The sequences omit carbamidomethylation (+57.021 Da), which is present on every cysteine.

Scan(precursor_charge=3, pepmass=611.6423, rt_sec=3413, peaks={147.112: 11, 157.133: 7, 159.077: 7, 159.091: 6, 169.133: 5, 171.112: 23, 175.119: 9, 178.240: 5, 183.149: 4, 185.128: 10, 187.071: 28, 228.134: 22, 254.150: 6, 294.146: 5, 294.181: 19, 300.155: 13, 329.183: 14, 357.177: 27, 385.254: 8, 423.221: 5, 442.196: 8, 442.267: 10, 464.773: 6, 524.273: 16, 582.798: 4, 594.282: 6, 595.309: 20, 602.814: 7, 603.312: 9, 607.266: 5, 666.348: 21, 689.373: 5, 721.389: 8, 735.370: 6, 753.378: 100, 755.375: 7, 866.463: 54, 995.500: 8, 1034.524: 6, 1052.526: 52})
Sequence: unassigned
Precursor neutral mass: 1831.905 Da

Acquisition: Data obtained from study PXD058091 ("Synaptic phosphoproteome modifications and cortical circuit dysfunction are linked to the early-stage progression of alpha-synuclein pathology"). Sample source (organism): Mus musculus. Experimental condition: strain: C57; material: sensorimotor cortex homogenate; treatment: monomeric alpha-synuclein (control); time: 3 months post-injection; extract: phosphopeptide enrichment (PolyMAC). Peptides were produced with trypsin as the protease. Fragment spectra were generated by HCD and measured on Orbitrap Fusion Lumos.